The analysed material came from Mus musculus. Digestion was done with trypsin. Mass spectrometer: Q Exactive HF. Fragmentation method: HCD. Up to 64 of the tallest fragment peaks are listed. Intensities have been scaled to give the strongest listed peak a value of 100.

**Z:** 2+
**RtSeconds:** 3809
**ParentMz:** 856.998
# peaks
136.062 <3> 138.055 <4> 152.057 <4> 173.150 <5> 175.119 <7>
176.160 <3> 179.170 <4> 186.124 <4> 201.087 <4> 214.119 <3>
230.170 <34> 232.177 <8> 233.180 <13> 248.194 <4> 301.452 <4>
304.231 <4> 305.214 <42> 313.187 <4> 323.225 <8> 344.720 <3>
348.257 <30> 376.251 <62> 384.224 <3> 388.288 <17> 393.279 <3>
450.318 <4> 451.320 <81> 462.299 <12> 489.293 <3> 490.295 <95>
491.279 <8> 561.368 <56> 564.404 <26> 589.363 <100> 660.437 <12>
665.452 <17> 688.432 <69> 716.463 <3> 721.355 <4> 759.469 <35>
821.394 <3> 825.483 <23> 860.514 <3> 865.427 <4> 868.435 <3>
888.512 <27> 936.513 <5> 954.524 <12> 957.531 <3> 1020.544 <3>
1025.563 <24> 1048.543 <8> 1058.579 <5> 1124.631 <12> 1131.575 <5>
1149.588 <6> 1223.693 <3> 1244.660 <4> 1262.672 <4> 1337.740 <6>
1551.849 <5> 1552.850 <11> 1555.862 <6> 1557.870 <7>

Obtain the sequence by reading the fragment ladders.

The precursor has m/z 856.998 and charge 2+, which gives a neutral mass of 1711.981 Da.

y ladder, read from the C-terminal end, beginning with water plus a proton (19.018):
y1 451.320: +432.302 = K(+304.21)
y2 564.404: +113.084 = L/I
y3 665.452: +101.048 = T
y4 825.483: +160.031 = C(+57.02)
y5 954.524: +129.041 = E
y6 1025.563: +71.039 = A
y7 1124.631: +99.068 = V
y8 1223.693: +99.062 = V
y9 1337.740: +114.047 = N
Interval from the last y ion to the full peptide (MH+): 375.25 = A with the terminal +304.21

In the b series, reading runs from the N-terminus and begins at a proton (1.007):
b1 376.251: +375.244 = A with the terminal +304.21
b2 490.295: +114.044 = N
b3 589.363: +99.068 = V
b4 688.432: +99.069 = V
b5 759.469: +71.037 = A
b6 888.512: +129.043 = E
b7 1048.543: +160.031 = C(+57.02)
b8 1149.588: +101.045 = T
b9 1262.672: +113.084 = L/I
Last b ion to whole peptide (MH+, less water): 432.31 = K(+304.21)

Result: [+304.2071]-ANVVAEC[+57.0215]TLK[+304.2071], 1711.979 Da (calculated). Telling L from I takes more than these masses.

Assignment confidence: very high
Peak annotations:
* 451.320 = y1+ +K[+304.2071]
* 564.404 = y2+ +L
* 665.452 = y3+ +T
* 825.483 = y4+ +C[+57.0215]
* 954.524 = y5+ +E
* 1025.563 = y6+ +A
* 1124.631 = y7+ +V
* 1223.693 = y8+ +V
* 1337.740 = y9+ +N
* 376.251 = b1+ +[+304.2071]-A
* 490.295 = b2+ +N
* 589.363 = b3+ +V
* 688.432 = b4+ +V
* 759.469 = b5+ +A
* 888.512 = b6+ +E
* 1048.543 = b7+ +C[+57.0215]
* 1149.588 = b8+ +T
* 1262.672 = b9+ +L
* 936.513 = y5-H2O+
* 1131.575 = b8-H2O+
* 1244.660 = b9-H2O+
* 348.257 = a1+
* 462.299 = a2+
* 561.368 = a3+
* 660.437 = a4+
* 860.514 = a6+
* 1020.544 = a7+
* 186.124 = internal-NV-CO
* 201.087 = internal-AE
* 214.119 = internal-NV
* 313.187 = internal-NVV
* 384.224 = internal-NVVA
* 305.214 = tag ion